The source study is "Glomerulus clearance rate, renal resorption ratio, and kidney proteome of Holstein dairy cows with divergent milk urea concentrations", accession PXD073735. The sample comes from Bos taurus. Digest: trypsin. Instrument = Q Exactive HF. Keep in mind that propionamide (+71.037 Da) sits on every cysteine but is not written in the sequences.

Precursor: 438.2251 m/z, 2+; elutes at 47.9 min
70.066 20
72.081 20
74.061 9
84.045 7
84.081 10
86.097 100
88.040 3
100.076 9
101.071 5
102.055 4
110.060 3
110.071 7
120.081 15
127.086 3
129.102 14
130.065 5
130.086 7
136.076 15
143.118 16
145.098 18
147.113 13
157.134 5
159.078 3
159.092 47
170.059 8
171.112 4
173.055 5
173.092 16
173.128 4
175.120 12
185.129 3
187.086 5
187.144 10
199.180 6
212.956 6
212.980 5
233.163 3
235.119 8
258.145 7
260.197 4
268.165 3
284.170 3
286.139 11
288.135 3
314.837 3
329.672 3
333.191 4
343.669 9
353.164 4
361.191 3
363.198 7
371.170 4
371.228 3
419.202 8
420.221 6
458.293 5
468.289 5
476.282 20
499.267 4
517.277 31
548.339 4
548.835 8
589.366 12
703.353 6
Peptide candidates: {"ATWPSWK": "confident, 99%"}
Modified residues: none | Matched intensity: 35% | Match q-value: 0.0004 | Protein match: Myosin IE (MYO1E, A0AAA9S635) | Protein positions: 671-677 | Taxon: Bos taurus | Order taken from the database: A1-T2
Assigned peaks:
70.066 20 Imm-P
72.081 20 unknown
74.061 9 Imm-T
84.045 7 unknown
84.081 10 Imm-K-NH3
86.097 100 unknown
88.040 3 unknown
100.076 9 unknown
101.071 5 unknown
102.055 4 unknown
110.060 3 unknown
110.071 7 unknown
120.081 15 unknown
127.086 3 unknown
129.102 14 y1-H2O
130.065 5 unknown
130.086 7 y1-NH3
136.076 15 unknown
143.118 16 unknown
145.098 18 a2
147.113 13 y1
157.134 5 unknown
159.078 3 unknown
159.092 47 Imm-W
170.059 8 unknown
171.112 4 unknown
173.055 5 unknown
173.092 16 b2
173.128 4 unknown
175.120 12 unknown
185.129 3 unknown
187.086 5 unknown
187.144 10 unknown
199.180 6 unknown
212.956 6 unknown
212.980 5 unknown
233.163 3 unknown
235.119 8 unknown
258.145 7 unknown
260.197 4 unknown
268.165 3 unknown
284.170 3 unknown
286.139 11 unknown
288.135 3 unknown
314.837 3 unknown
329.672 3 unknown
333.191 4 y2
343.669 9 y5-NH3++
353.164 4 unknown
361.191 3 unknown
363.198 7 unknown
371.170 4 WPS internal
371.228 3 unknown
419.202 8 unknown
420.221 6 y3
458.293 5 unknown
468.289 5 unknown
476.282 20 unknown
499.267 4 y4-H2O
517.277 31 y4
548.339 4 unknown
548.835 8 unknown
589.366 12 unknown
703.353 6 y5